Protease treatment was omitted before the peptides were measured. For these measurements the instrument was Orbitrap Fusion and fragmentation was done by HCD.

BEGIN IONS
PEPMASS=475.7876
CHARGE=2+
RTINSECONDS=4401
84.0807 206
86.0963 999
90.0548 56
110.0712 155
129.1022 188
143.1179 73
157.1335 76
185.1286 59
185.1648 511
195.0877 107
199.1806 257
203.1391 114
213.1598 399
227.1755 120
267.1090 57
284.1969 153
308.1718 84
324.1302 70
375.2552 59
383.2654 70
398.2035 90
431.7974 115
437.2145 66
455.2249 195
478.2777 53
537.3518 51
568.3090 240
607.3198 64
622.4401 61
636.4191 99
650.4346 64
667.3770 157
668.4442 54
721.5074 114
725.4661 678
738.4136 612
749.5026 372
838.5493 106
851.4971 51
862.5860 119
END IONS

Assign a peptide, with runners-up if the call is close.
VLAVLGHEL
Match probability: 99%
Lower-ranked matches: none

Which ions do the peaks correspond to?
86.0963 [imm L/I], 110.0712 [imm H], 157.1335 [internal LA-CO], 185.1286 [internal LA], 185.1648 [a2], 195.0877 [internal GH], 213.1598 [b2], 267.1090 [internal HE], 284.1969 [b3], 308.1718 [internal LGH], 324.1302 [internal GHE], 383.2654 [b4], 398.2035 [y3], 437.2145 [y4-H2O], 455.2249 [y4], 568.3090 [y5], 667.3770 [y6], 738.4136 [y7], 851.4971 [y8]
Looks chimeric with: LLGPRLVLA, charge 2, m/z 476.32; its peaks: 90.0548 [y1], 203.1391 [y2], 227.1755 [b2], 537.3518 [b5], 650.4346 [b6], 668.4442 [y6], 725.4661 [y7], 749.5026 [b7], 838.5493 [y8], 862.5860 [b8]